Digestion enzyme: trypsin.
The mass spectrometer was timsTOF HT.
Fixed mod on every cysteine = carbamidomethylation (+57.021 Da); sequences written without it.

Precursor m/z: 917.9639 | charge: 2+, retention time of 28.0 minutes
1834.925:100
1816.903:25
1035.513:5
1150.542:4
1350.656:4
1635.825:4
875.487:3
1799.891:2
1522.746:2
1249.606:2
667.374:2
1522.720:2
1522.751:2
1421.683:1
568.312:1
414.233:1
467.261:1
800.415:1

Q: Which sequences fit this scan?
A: QAITATVDCPSSDITKK (99%)

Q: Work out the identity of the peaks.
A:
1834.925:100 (parent)
1816.903:25 (?)
1035.513:5 (y9)
1150.542:4 (y10)
1350.656:4 (y12)
1635.825:4 (y15)
875.487:3 (y8)
1799.891:2 (?)
1522.746:2 (y14)
1249.606:2 (y11)
667.374:2 (b7-H2O)
1522.720:2 (?)
1522.751:2 (?)
1421.683:1 (y13)
568.312:1 (b6-H2O)
414.233:1 (b4)
467.261:1 (b5-H2O)
800.415:1 (b8)